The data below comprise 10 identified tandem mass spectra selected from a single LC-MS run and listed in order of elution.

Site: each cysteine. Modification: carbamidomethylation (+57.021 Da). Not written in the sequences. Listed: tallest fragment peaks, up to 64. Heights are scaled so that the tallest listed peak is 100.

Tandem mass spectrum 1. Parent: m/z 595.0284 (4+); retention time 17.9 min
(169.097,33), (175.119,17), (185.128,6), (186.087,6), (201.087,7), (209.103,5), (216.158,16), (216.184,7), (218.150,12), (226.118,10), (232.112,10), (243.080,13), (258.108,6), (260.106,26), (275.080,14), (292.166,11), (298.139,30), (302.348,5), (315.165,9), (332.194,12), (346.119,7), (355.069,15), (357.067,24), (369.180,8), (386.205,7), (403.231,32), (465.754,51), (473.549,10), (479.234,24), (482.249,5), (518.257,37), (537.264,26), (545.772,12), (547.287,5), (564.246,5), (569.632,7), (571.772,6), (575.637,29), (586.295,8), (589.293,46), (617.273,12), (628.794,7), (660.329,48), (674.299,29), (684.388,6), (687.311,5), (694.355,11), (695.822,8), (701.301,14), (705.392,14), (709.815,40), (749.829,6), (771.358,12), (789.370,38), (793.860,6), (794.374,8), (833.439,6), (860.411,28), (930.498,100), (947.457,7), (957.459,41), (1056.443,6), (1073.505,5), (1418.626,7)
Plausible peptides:
1) YKGVVHCTQCNAPAEAADANAK at M+2 0.99
Peak assignments:
ion	m/z
int AP	169.10
int NA	186.09
int AE	201.09
y(2)	218.15
int AAD	258.11
int CN	275.08
b(2)	292.17
int PAE	298.14
y(3)-NH3	315.17
y(3)	332.19
int CNA	346.12
y(4)-NH3	386.21
y(4)	403.23
b(12)+++	473.55
y(10)++	479.23
y(5)	518.26
b(9)++	537.26
y(12)++	571.77
y(6)	589.29
b(10)++	617.27
y(7)	660.33
b(11)++	674.30
b(6)	684.39
b(12)-NH3++	701.30
b(12)++	709.82
b(13)-NH3++	749.83
y(8)-H2O	771.36
y(8)	789.37
b(14)++	793.86
y(9)	860.41
y(10)	957.46
b(9)	1073.51
b(12)	1418.63

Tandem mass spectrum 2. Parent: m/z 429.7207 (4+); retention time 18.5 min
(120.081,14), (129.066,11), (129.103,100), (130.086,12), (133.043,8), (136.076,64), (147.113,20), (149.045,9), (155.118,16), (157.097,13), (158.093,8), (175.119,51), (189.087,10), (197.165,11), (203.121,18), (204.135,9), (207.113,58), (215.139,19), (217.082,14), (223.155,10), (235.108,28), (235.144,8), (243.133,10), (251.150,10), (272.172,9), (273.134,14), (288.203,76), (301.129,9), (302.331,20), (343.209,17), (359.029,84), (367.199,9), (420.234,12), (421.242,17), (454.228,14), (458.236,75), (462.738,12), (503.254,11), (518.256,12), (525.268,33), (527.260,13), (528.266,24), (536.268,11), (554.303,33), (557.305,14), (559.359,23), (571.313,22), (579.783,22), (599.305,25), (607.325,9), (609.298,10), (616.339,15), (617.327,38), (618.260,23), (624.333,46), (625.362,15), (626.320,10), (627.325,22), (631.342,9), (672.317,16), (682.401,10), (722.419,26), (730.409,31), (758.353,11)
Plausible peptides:
1) TRAEVSEEMKHEIR at M+1 0.99
Peak assignments:
ion	m/z
y(1)-NH3	158.09
y(1)	175.12
y(2)	288.20
b(4)	458.24
y(7)-H2O++	462.74
y(8)-H2O++	527.26
y(8)++	536.27
y(4)	554.30
b(5)	557.31
y(9)++	579.78
b(6)-H2O	626.32
b(6)-H2O isotope	627.33
y(5)	682.40

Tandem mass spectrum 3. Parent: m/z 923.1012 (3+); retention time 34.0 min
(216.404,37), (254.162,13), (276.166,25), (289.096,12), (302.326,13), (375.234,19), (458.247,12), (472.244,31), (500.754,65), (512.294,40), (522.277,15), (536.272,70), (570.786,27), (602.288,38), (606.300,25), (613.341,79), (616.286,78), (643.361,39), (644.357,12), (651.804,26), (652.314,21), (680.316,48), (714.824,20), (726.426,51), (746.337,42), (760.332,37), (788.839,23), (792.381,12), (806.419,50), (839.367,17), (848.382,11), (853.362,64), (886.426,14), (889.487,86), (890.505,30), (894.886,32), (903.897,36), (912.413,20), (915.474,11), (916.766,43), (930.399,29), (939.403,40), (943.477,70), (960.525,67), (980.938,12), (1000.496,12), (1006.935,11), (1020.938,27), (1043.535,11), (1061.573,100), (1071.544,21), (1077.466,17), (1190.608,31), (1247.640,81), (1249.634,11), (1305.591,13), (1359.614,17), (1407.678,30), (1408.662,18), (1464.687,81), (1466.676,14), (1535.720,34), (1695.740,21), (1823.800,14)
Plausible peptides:
1) RPLFEYHGACAGCGETAYITHVTR at M+1 0.99
Peak assignments:
ion	m/z
b(2)	254.16
y(2)	276.17
int GAC	289.10
y(3)	375.23
b(7)++	472.24
b(8)++	500.75
y(4)	512.29
b(9)++	536.27
y(5)	613.34
b(10)++	616.29
b(5)	643.36
b(11)++	651.80
b(12)++	680.32
y(6)	726.43
b(13)++	760.33
b(14)++	788.84
b(6)	806.42
y(15)-H2O++	839.37
y(15)++	848.38
b(15)++	853.36
y(7)	889.49
b(16)-H2O++	894.89
b(16)++	903.90
y(17)++	912.41
prec-H2O+++	916.77
b(17)-H2O++	930.40
b(17)++	939.40
b(7)	943.48
y(8)	960.53
y(18)++	980.94
b(8)	1000.50
b(18)++	1020.94
a(9)	1043.54
y(9)	1061.57
b(9)	1071.54
b(19)++	1077.47
y(10)	1190.61
y(11)	1247.64
y(23)++	1305.59
b(12)	1359.61
y(12)	1407.68
y(13)	1464.69
y(14)	1535.72
y(15)	1695.74
y(17)	1823.80

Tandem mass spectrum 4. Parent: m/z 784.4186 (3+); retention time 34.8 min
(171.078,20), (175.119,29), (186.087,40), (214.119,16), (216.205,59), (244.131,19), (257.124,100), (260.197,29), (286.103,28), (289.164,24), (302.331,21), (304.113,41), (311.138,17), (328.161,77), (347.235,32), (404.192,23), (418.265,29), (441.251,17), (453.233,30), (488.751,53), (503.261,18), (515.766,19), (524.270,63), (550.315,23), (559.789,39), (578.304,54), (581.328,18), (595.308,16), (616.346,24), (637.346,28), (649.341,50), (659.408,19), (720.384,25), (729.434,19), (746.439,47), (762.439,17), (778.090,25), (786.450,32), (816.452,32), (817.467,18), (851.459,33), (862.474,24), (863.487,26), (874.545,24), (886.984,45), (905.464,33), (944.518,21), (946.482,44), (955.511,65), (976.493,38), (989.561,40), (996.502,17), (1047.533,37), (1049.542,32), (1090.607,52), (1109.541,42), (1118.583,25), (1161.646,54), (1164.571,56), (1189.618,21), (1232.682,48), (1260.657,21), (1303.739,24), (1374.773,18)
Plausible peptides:
1) ANAALHAANAAAAAATDKSAAVASLK at M+1 0.99
Peak assignments:
ion	m/z
b(2)	186.09
int AAA	214.12
int DK	244.13
b(3)	257.12
y(2)	260.20
b(4)-NH3	311.14
b(4)	328.16
y(4)	418.27
b(5)	441.25
b(10)++	453.23
b(11)++	488.75
b(12)++	524.27
b(13)++	559.79
b(6)	578.30
y(12)++	581.33
b(14)++	595.31
b(7)	649.34
y(7)	659.41
b(8)	720.38
y(8)	746.44
prec-H2O+++	778.09
y(19)++	851.46
y(9)	874.55
y(20)++	886.98
b(10)	905.46
y(21)++	955.51
b(11)	976.49
y(10)	989.56
b(12)	1047.53
y(11)	1090.61
b(13)	1118.58
y(12)	1161.65
b(14)	1189.62
y(13)	1232.68
b(15)	1260.66
y(15)	1374.77

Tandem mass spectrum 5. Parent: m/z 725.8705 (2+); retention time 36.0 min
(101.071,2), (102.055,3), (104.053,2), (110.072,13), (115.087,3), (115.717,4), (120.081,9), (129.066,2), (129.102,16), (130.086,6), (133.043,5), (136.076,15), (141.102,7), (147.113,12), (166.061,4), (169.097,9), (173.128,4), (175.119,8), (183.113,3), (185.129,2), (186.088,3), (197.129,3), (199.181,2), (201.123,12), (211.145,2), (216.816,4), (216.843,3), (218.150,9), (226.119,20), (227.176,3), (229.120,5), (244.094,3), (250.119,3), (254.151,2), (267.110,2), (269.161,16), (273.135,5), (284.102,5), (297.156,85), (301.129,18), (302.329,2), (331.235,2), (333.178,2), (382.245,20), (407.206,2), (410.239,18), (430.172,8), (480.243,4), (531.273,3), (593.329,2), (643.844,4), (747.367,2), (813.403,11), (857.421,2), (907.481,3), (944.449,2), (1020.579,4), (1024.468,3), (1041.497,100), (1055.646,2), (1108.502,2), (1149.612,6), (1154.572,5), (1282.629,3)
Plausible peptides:
1) YHELSQVIFDAK at M+1 0.99
Peak assignments:
ion	m/z
imm Q	101.07
imm E	102.06
imm H	110.07
imm F	120.08
y(1)-H2O	129.10
y(1)-NH3	130.09
imm Y	136.08
y(1)	147.11
y(2)-NH3	201.12
y(2)	218.15
a(2)	273.14
b(2)	301.13
y(3)	333.18
b(3)	430.17
y(4)	480.24
y(5)	593.33
y(11)++	643.84
b(7)	857.42
y(8)	907.48
y(9)	1020.58
y(10)	1149.61
Likely co-fragmented peptide: PAGAIPMPANPMQR (2+), giving b(2) 169.10, y(1) 175.12, b(3) 226.12, b(4) 297.16, b(5) 410.24, y(4) 531.27, y(7) 813.40, y(8) 944.45, y(9) 1041.50

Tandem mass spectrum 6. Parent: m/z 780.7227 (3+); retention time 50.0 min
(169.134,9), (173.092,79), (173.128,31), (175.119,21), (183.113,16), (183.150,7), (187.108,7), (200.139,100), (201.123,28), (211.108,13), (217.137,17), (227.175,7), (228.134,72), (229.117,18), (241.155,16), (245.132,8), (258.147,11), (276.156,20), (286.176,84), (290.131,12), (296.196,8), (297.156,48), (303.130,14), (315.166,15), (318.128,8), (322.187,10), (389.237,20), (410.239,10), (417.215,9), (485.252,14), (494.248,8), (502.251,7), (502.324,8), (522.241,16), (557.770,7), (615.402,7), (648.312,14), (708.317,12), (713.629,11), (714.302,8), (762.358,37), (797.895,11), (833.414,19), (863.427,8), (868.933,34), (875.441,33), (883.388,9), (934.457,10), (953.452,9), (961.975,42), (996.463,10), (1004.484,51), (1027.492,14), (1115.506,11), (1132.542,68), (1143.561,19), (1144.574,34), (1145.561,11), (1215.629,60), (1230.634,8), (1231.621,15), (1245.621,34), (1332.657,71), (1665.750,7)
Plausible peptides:
1) TALMWAAANGHPDCVELLLEK at M+1 0.99
Peak assignments:
ion	m/z
b(2)	173.09
y(2)-H2O	258.15
y(2)	276.16
b(3)	286.18
y(3)	389.24
b(4)	417.22
int ALMW	502.25
y(4)	502.32
y(5)	615.40
y(14)++	797.90
y(15)++	833.41
y(16)++	868.93
y(17)-NH3++	953.45
y(17)++	961.98
y(18)++	1027.49
y(10)	1215.63

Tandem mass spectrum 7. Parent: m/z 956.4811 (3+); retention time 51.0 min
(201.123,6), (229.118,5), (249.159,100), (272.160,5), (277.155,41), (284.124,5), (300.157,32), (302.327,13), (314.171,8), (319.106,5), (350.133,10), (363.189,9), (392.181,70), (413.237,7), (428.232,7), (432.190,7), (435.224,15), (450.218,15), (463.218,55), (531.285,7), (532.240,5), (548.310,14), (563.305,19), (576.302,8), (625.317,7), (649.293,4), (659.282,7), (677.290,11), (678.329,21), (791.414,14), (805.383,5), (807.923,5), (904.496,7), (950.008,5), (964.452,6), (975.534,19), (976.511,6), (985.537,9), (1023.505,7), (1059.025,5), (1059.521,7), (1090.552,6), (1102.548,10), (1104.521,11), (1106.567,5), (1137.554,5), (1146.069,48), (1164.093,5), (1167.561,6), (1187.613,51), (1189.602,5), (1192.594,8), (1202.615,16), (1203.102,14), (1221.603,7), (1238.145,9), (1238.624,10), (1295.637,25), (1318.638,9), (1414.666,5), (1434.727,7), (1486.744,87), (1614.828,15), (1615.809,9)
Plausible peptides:
1) YLDAISSACTGLKPAMPDALIDLSSEK at M+1 0.99
Peak assignments:
ion	m/z
int IS	201.12
int LD	229.12
a(2)	249.16
int AIS	272.16
b(2)	277.16
int PDA	284.12
int LDA	300.16
int SAC	319.11
y(3)	363.19
b(3)	392.18
int LDAI	413.24
int KPAM	428.23
int CTGL	432.19
a(4)	435.22
y(4)	450.22
b(4)	463.22
a(5)	548.31
y(5)	563.31
b(5)	576.30
int PDALID	625.32
y(6)	678.33
y(7)	791.41
y(15)++	807.92
y(8)	904.50
y(9)	975.53
y(19)++	1023.51
y(20)++	1059.03
y(20)++ isotope	1059.52
y(10)	1090.55
y(21)++	1102.55
y(22)-NH3++	1137.55
y(22)++	1146.07
y(11)	1187.61
y(23)++	1202.62
y(25)++	1295.64
y(14)	1486.74
y(15)	1614.83

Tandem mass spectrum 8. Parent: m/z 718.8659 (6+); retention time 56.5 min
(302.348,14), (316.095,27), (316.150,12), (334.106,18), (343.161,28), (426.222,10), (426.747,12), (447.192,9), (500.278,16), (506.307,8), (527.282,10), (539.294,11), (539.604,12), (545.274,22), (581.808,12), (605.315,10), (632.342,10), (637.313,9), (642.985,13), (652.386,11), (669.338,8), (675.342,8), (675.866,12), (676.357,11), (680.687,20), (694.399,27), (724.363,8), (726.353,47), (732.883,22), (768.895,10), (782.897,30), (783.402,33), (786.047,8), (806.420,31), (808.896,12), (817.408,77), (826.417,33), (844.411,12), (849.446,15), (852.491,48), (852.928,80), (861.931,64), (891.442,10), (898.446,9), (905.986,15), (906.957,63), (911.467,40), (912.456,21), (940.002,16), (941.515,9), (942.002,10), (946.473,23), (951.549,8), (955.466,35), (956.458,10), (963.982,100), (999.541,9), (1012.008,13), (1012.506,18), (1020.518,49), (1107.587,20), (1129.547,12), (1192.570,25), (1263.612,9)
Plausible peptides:
1) QGARPAIPAHYSSDLSAVIDSMLNSNFNSRPSAAELLNHR at M+1 0.99
Peak assignments:
ion	m/z
int DSM-H2O	316.10
int SDL	316.15
int DSM	334.11
y(3)	426.22
int IDSM	447.19
b(10)++	500.28
b(11)++	581.81
y(11)++	632.34
y(17)+++	642.99
y(5)	652.39
y(12)++	675.87
y(18)+++	680.69
b(7)	694.40
y(19)+++	724.36
b(14)++	726.35
y(13)++	732.88
b(15)++	782.90
b(15)++ isotope	783.40
y(14)++	806.42
b(16)-H2O++	817.41
b(16)++	826.42
b(17)-H2O++	852.93
b(17)++	861.93
y(16)-NH3++	898.45
y(16)++	906.96
b(18)++	911.47
y(17)-NH3++	955.47
y(17)++	963.98
b(10)	999.54
y(18)-NH3++	1012.01
y(18)-NH3++ isotope	1012.51
y(18)++	1020.52
y(10)	1107.59
y(20)++	1129.55

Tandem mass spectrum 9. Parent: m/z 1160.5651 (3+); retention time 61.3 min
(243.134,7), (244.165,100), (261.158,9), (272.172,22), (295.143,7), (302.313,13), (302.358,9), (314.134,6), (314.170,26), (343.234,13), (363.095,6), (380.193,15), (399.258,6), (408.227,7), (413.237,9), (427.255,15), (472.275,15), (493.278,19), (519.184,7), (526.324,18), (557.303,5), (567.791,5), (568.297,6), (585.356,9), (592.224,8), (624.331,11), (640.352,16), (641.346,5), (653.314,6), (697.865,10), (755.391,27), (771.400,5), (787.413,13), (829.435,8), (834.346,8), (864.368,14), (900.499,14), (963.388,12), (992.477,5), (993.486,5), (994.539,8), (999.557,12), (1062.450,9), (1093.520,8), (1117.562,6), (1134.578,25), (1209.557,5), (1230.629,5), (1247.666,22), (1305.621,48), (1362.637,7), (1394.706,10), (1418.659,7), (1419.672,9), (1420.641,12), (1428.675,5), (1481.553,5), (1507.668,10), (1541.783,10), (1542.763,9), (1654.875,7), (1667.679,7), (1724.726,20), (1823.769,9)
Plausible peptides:
1) LAELVNDPPGQIFFIVGCSDPDTYDEIEVPK at M+2 0.99
Peak assignments:
ion	m/z
int EL	243.13
y(2)	244.17
int IF	261.16
int FF	295.14
int PDT	314.13
b(3)	314.17
y(3)	343.23
int CSD	363.10
int PPGQ	380.19
a(4)	399.26
int IFF	408.23
int AELV	413.24
b(4)	427.26
y(4)	472.28
int PPGQI	493.28
b(5)	526.32
y(5)	585.36
int PDTYD	592.22
y(11)++	653.31
b(7)	755.39
y(7)	829.44
y(14)++	834.35
y(8)	992.48
y(8) isotope	993.49
y(9)	1093.52
b(11)-NH3	1117.56
b(11)	1134.58
b(12)-NH3	1230.63
b(12)	1247.67
y(11)	1305.62
b(13)	1394.71
y(25)++	1419.67
y(12)	1420.64
y(13)	1507.67
b(14)	1541.78
b(15)	1654.88
y(14)	1667.68
y(15)	1724.73
y(16)	1823.77

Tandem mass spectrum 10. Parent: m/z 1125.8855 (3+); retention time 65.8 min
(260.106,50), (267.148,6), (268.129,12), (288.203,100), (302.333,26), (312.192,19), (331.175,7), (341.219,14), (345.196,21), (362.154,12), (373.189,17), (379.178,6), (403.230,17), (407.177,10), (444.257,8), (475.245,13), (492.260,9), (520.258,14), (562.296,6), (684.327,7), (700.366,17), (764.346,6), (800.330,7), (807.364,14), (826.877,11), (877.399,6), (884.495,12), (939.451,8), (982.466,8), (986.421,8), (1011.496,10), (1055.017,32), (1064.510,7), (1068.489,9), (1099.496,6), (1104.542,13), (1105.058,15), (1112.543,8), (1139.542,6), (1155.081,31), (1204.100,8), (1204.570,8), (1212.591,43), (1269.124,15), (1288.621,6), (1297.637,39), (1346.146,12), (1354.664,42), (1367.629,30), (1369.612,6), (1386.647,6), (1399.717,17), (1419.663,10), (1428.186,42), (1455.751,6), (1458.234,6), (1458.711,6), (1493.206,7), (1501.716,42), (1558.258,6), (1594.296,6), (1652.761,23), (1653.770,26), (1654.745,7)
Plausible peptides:
1) AGMIFFNGLDTVSSSAYVDTWIDRLPDDLR at M+1 0.99
Peak assignments:
ion	m/z
b(3)	260.11
y(2)	288.20
a(4)	345.20
b(4)	373.19
y(3)	403.23
a(5)	492.26
b(5)	520.26
y(11)++	700.37
b(7)-NH3	764.35
y(7)	884.50
y(17)++	1011.50
y(18)++	1055.02
y(19)++	1104.54
y(20)++	1155.08
y(21)++	1212.59
y(22)++	1269.12
y(23)-H2O++	1288.62
y(23)++	1297.64
y(24)-NH3++	1346.15
y(24)++	1354.66
y(11)	1399.72
y(25)-NH3++	1419.66
y(25)++	1428.19
y(26)-NH3++	1493.21
y(26)++	1501.72
y(27)++	1558.26

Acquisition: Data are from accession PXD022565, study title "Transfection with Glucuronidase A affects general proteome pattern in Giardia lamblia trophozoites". The sample analysed here came from Giardia duodenalis assemblage B. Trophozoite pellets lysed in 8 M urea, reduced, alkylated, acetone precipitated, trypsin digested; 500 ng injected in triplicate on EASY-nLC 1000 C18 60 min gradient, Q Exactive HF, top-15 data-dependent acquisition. Protein digestion was performed with trypsin. Which instrument and fragmentation? Q Exactive HF and HCD.